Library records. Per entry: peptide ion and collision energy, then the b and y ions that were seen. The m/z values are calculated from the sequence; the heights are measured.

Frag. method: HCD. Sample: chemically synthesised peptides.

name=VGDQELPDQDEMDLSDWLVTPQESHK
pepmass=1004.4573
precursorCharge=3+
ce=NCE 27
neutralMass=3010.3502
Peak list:
147.113  3 = y1
272.124  7 = b3
284.172  3 = y2
363.182  4 = y6^2
371.204  10 = y3
400.183  9 = b4
413.706  3 = y7^2
463.241  3 = y8^2
500.246  4 = y4
519.783  3 = y9^2
529.225  19 = b5
612.822  3 = y10^2
642.309  48 = b6
725.358  58 = y6
826.405  69 = y7
854.389  3 = b8
925.474  45 = y8
957.949  3 = y16^2
982.448  6 = b9
1015.462  4 = y17^2
1038.558  21 = y9
1079.491  5 = y18^2
1137.005  2 = y19^2
1185.531  100 = y20^2
1224.637  12 = y10
1226.517  3 = b11
1242.073  19 = y21^2
1306.595  8 = y22^2
1339.664  7 = y11
1426.696  10 = y12
1472.585  4 = b13
1539.780  4 = y13
1787.728  8 = b16
$$$$

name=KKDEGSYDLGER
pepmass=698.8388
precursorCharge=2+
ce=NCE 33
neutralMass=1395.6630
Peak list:
175.119  28 = y1
257.197  17 = b2
361.183  7 = y3
372.224  10 = b3
474.267  57 = y4
501.267  4 = b4
558.288  3 = b5
589.294  6 = y5
634.791  55 = y11^2
752.357  7 = y6
839.389  10 = y7
896.411  36 = y8
923.411  15 = b8
1025.453  32 = y9
1036.495  4 = b9
1140.480  100 = y10
1222.559  7 = b11
1268.575  25 = y11
$$$$

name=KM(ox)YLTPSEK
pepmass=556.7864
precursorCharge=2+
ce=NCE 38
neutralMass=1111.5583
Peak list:
147.113  48 = y1
276.155  16 = y2
363.187  25 = y3
439.201  4 = b3
460.240  100 = y4
552.285  5 = b4
561.288  33 = y5
653.333  12 = b5
674.372  10 = y6
837.417  24 = b7
837.435  24 = y7
984.471  6 = y8
$$$$

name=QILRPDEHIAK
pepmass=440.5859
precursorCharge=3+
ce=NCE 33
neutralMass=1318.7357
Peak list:
147.113  100 = y1
218.150  70 = y2
234.650  13 = y4^2
242.150  3 = b2
256.171  4 = b4^2
299.171  4 = y5^2
331.234  24 = y3
405.211  8 = y7^2
468.293  14 = y4
483.262  24 = y8^2
539.804  42 = y9^2
596.346  13 = y10^2
597.336  10 = y5
608.388  4 = b5
712.362  3 = y6
809.415  13 = y7
852.457  10 = b7
$$$$

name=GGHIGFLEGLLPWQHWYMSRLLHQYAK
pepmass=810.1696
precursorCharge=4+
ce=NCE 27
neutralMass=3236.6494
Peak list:
147.113  5 = y1
252.109  15 = b3
365.193  6 = b4
381.213  1 = y3
422.215  2 = b5
434.719  1 = b9^2
491.261  3 = b10^2
509.272  2 = y4
547.803  1 = b11^2
569.283  3 = b6
646.331  2 = y5
682.367  2 = b7
705.372  3 = y11^2
715.360  12 = y16^3
753.054  1 = y17^3
753.399  5 = b14^2
789.393  2 = b20^3
798.411  3 = y12^2
811.410  100 = b8
866.941  4 = y13^2
868.431  9 = b9
890.465  1 = y21^3
910.469  1 = b23^3
930.970  3 = y14^2
939.488  3 = y22^3
958.495  2 = y23^3
981.515  13 = b10
1024.010  1 = y15^2
1072.536  20 = y16^2
1094.599  7 = b11
1129.078  2 = y17^2
1214.131  2 = y19^2
1278.652  2 = y20^2
$$$$

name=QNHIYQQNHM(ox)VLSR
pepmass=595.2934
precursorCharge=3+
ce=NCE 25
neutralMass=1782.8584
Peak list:
175.119  7 = y1
243.109  14 = b2
262.151  4 = y2
379.703  20 = y6^2
380.168  17 = b3
436.724  7 = y7^2
456.720  2 = b7^2
474.303  14 = y4
493.252  15 = b4
500.753  7 = y8^2
564.783  8 = y9^2
582.271  8 = b9^2
621.339  21 = y5
646.314  100 = y10^2
655.788  3 = b10^2
656.315  2 = b5
702.856  40 = y11^2
705.323  3 = b11^2
758.398  9 = y6
771.386  67 = y12^2
784.374  5 = b6
828.407  6 = y13^2
872.441  6 = y7
912.432  2 = b7
1026.475  2 = b8
1291.621  2 = y10
$$$$

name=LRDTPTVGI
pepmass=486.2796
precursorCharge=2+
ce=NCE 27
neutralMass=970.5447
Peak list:
132.102  28 = y1
189.123  95 = y2
243.637  1 = b4^2
270.192  1 = b2
288.192  13 = y3
292.164  1 = b5^2
342.687  5 = b6^2
385.219  2 = b3
389.239  1 = y4
392.222  5 = b7^2
420.732  10 = b8^2
486.267  14 = b4
583.320  1 = b5
684.367  63 = b6
783.436  100 = b7
840.457  50 = b8
858.468  1 = y8
$$$$

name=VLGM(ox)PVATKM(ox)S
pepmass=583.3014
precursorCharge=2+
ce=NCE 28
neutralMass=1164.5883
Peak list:
213.160  20 = b2
253.085  11 = y2
270.181  36 = b3
375.197  18 = y7^2
381.180  10 = y3
417.217  35 = b4
448.714  6 = y8^2
477.225  4 = y9^2
482.228  12 = y4
514.269  2 = b5
530.780  1 = b10^2
533.767  7 = y10^2
553.265  18 = y5
613.338  4 = b6
652.333  4 = y6
684.375  3 = b7
749.386  100 = y7
785.423  2 = b8
896.422  2 = y8
913.518  3 = b9
953.443  29 = y9
1066.527  3 = y10
$$$$

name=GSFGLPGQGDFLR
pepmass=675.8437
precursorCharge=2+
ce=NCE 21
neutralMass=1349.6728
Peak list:
175.119  1 = y1
288.203  1 = y2
292.129  1 = b3
349.151  8 = b4
445.230  20 = y8^2
462.235  31 = b5
501.772  2 = y9^2
530.283  2 = y10^2
550.298  1 = y4
559.287  2 = b6
603.817  6 = y11^2
607.320  3 = y5
616.309  1 = b7
647.333  1 = y12^2
735.378  1 = y6
744.367  1 = b8
792.400  3 = y7
889.453  100 = y8
1002.537  2 = y9
1059.558  4 = y10
1063.484  1 = b11
1176.568  1 = b12
$$$$

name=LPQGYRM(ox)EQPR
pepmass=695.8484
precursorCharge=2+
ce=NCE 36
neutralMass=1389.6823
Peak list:
175.119  50 = y1
211.144  38 = b2
272.172  80 = y2
339.203  5 = b3
396.224  5 = b4
400.230  100 = y3
529.273  34 = y4
559.287  8 = b5
560.266  6 = b9^2
590.780  30 = y9^2
639.306  19 = y10^2
676.308  6 = y5
715.389  24 = b6
991.467  15 = b8
1119.525  14 = b9
$$$$

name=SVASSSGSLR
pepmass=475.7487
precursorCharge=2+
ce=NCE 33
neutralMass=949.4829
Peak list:
175.119  6 = y1
187.108  38 = b2
258.145  9 = b3
288.203  1 = y2
303.664  1 = y6^2
345.177  1 = b4
375.235  2 = y3
432.257  7 = y4
519.289  18 = y5
606.321  30 = y6
693.353  42 = y7
764.390  100 = y8
$$$$

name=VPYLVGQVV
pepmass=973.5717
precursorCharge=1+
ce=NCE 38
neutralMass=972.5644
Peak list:
118.086  3 = y1
197.128  80 = b2
217.155  5 = y2
360.192  100 = b3
473.276  92 = b4
572.344  11 = b5
629.366  4 = b6
757.424  5 = b7
$$$$